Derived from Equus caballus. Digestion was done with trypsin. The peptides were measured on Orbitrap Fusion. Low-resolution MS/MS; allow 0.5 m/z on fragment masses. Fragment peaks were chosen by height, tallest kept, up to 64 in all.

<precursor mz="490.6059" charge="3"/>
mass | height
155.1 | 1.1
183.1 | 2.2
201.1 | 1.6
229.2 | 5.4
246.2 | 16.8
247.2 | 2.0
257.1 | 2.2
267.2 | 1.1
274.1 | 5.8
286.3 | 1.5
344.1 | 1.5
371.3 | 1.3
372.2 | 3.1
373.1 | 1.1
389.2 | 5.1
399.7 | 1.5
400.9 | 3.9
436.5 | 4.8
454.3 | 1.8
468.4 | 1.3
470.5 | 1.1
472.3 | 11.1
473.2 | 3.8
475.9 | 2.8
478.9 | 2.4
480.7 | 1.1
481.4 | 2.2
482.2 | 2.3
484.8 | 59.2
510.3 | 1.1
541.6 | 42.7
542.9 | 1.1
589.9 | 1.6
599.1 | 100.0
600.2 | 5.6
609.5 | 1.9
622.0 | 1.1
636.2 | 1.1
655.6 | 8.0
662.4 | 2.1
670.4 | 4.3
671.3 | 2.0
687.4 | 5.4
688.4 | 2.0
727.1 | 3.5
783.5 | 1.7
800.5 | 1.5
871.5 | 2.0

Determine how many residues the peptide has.
Length: 13 residues.

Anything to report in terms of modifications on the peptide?
Yes. On the peptide: carbamidomethylation on C1.

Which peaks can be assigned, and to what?
246.2: a2
274.1: b2
389.2: b3
400.9: y7++
436.5: y8++
472.3: y4
473.2: y4 13C
484.8: p-H2O+++
541.6: y10++
599.1: y11++
655.6: y12++
662.4: b12++
687.4: y6
688.4: y6 13C

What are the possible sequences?
- C[Carbamidomethyl]LDPIAISKPVEK (confident, 99%)

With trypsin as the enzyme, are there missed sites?
Zero missed sites.